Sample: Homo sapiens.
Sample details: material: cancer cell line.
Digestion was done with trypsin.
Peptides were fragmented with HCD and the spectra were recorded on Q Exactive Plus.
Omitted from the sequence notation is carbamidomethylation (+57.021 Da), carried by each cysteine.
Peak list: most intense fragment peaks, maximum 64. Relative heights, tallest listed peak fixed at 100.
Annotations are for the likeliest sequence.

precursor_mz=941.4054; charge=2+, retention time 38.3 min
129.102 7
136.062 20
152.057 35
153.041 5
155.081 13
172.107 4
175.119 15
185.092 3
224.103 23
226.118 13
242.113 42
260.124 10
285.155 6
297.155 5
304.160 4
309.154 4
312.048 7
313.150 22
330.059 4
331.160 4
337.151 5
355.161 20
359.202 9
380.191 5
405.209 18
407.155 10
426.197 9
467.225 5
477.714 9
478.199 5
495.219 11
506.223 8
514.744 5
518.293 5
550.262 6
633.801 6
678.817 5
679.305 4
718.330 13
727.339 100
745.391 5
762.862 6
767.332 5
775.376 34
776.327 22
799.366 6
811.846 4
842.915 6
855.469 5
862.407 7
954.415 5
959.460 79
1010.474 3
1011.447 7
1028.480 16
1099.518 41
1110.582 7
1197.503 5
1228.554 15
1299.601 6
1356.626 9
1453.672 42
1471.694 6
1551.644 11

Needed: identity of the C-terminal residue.
R, that is, arginine.

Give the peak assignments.
175.119: y1; 304.160: y2; 405.209: y3; 518.293: y4; 775.376: y6; 862.407: y7; 959.460: y8; 1197.503: y10; 1551.644: y14; 776.327: y14++; 811.846: y15++; 260.124: b3; 331.160: b4; 1028.480: y9-H3PO4; 514.744: y9-H3PO4++; 1099.518: y10-H3PO4; 550.262: y10-H3PO4++; 1228.554: y11-H3PO4; 1299.601: y12-H3PO4; 1356.626: y13-H3PO4; 678.817: y13-H3PO4++; 1453.672: y14-H3PO4; 727.339: y14-H3PO4++; 762.862: y15-H3PO4++; 242.113: b3-H2O; 313.150: b4-H2O; 467.225: b6-H2O; 155.081: internal PG; 185.092: internal PS; 226.118: internal APG; 297.155: internal APGA; 355.161: internal PGAE; 426.197: internal PGAEA

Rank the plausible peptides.
ASTAPGAEAS(ph)PSPCITER, probability 0.99

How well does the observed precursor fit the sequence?
The calculated m/z equals 941.4061; accordingly, the error equals -0.7 ppm.

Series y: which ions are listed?
y1, y2, y3, y4, y6, y7, y8, y10, y14 and y15.